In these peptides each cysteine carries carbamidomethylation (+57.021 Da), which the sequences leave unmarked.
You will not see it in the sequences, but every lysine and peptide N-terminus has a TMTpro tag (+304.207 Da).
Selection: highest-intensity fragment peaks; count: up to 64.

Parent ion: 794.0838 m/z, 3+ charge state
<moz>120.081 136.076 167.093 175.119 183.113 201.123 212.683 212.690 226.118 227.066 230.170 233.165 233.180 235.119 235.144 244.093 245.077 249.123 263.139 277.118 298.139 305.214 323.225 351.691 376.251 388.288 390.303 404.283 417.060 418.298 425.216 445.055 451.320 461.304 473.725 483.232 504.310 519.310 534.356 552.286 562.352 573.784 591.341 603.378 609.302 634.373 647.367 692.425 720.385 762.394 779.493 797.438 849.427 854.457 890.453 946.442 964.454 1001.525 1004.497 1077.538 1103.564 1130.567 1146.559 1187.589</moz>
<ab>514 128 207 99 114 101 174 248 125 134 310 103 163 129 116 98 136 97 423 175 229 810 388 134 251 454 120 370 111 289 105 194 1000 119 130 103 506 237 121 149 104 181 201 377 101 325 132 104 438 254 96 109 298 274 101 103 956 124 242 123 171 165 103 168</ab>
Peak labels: 120.081 imm F, 305.214 cleaved tag, 376.251 b1, 451.320 y1, 504.310 b2, 534.356 y2-CH4SO, 591.341 b3, 692.425 y4-CH4SO, 720.385 b4, 849.427 b5, 946.442 b6-H2O, 964.454 b6, 1077.538 b7, 1146.559 b8-H2O
Rank 1: AQSEEDLSALFEASM(ox)K
Assignment confidence: 90%
Modifications: oxidation on M15
Elemental formula: C90[13C]14H168N20[15N]4O36S
Theoretical neutral mass: 2379.2125 Da
Mass error: +7.2 ppm
Bond coverage: 8 of 15
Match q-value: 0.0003
Precursor neutral mass: 2379.230 Da
Residues the ladder does not order: S8-M15

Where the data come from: Organism(s): Rattus norvegicus. Experimental condition: material: whole brain. Proteins were cut into peptides with trypsin. Fragmentation was carried out by HCD, with Orbitrap Fusion as the instrument.